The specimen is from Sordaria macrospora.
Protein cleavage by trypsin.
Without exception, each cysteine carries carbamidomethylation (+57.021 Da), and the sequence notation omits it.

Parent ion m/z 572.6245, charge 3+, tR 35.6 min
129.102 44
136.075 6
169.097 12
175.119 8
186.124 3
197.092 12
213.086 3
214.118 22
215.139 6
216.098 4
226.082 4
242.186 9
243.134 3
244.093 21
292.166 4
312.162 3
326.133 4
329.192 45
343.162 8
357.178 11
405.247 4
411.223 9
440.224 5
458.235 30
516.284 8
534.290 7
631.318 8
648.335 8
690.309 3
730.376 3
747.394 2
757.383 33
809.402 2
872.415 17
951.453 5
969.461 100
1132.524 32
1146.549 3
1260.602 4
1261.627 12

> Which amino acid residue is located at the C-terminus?
R, that is, arginine.

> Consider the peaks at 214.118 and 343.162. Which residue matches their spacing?
The residue matching the gap of 129.044 is glutamate (E), residue mass 129.043.

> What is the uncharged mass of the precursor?
1714.852 Da, obtained as 3 × (m/z − 1.00728).

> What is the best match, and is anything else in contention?
VNEIKYPDGELEGPR
Confidence in the match: 99%

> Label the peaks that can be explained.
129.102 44 none
136.075 6 Imm-Y
169.097 12 none
175.119 8 y_1+
186.124 3 a_2+
197.092 12 b_2-NH3+
213.086 3 internal-PD
214.118 22 b_2+
215.139 6 internal-EI-CO
216.098 4 internal-NE-CO
226.082 4 internal-NE-H2O
242.186 9 internal-IK
243.134 3 internal-EI
244.093 21 internal-NE
292.166 4 internal-KY
312.162 3 y_3-NH3+
326.133 4 b_3-NH3+
329.192 45 y_3+
343.162 8 b_3+
357.178 11 internal-NEI
405.247 4 internal-IKY
411.223 9 none
440.224 5 y_4-H2O+
458.235 30 y_4+
516.284 8 none
534.290 7 internal-EIKY
631.318 8 none
648.335 8 none
690.309 3 none
730.376 3 b_6-NH3+
747.394 2 none
757.383 33 y_7+
809.402 2 none
872.415 17 y_8+
951.453 5 y_9-H2O+
969.461 100 y_9+
1132.524 32 y_10+
1146.549 3 none
1260.602 4 none
1261.627 12 none

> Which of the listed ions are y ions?
y1, y3, y4, y7, y8, y9 and y10.

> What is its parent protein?
Uncharacterized protein (SMACR_00428, A0A8S8ZR55), residues 217 to 231.

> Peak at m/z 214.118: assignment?
m/z 214.118 corresponds to b_2+, i.e. the first 2 residues (VN), charge 1+.

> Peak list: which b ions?
b2 and b3.